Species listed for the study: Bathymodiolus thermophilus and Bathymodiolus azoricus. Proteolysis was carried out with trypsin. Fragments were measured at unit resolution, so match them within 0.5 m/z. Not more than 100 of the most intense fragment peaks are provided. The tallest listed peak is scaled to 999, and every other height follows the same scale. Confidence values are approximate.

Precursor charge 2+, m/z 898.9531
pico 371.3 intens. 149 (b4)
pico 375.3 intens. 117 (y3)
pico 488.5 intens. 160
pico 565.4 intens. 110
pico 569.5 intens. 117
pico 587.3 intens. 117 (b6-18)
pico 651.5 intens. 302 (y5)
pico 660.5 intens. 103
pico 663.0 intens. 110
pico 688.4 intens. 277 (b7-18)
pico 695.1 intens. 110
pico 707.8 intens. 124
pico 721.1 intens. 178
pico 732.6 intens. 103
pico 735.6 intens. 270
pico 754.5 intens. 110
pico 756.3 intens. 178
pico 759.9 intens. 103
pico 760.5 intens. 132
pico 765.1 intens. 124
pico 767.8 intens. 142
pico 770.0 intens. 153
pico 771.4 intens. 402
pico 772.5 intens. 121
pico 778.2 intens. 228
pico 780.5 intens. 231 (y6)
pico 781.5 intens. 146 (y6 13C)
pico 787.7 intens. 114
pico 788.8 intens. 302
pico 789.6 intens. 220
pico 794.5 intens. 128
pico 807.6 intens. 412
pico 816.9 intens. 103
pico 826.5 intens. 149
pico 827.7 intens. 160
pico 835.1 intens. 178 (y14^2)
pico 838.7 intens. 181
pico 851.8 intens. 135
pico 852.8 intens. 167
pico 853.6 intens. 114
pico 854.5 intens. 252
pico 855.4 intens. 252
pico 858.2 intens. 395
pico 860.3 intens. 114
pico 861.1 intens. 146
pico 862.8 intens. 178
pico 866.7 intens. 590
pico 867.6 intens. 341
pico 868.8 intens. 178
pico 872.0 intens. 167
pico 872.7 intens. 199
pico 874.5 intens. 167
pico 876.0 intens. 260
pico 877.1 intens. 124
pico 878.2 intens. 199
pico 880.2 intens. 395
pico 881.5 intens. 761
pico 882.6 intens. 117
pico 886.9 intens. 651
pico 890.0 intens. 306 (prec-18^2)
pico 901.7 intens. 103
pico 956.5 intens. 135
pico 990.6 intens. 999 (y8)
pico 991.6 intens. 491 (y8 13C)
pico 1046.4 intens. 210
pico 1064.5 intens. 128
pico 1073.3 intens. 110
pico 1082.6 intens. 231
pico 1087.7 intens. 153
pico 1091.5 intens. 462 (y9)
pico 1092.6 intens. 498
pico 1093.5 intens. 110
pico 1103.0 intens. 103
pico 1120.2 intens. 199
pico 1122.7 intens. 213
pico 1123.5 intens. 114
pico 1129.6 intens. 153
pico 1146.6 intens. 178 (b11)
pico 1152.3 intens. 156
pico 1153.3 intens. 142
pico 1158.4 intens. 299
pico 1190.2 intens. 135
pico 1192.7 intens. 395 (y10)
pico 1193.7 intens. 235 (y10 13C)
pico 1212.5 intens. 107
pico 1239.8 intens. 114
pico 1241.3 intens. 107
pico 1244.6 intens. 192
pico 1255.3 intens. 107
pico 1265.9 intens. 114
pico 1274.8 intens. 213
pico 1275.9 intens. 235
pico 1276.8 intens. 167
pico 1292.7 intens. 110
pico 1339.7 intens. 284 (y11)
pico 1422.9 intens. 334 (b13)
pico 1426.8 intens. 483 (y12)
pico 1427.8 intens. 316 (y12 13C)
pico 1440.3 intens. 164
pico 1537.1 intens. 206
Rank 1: AGIESM[+15.9949]TTPLEYLLDK
Certainty: very high, 99%
PTMs: oxidation on M6; Chemical formula: C79H129N17O28S; Calculated monoisotopic mass: 1795.8914 Da; Precursor error: +0.2 ppm; Precursor neutral mass: 1795.892 Da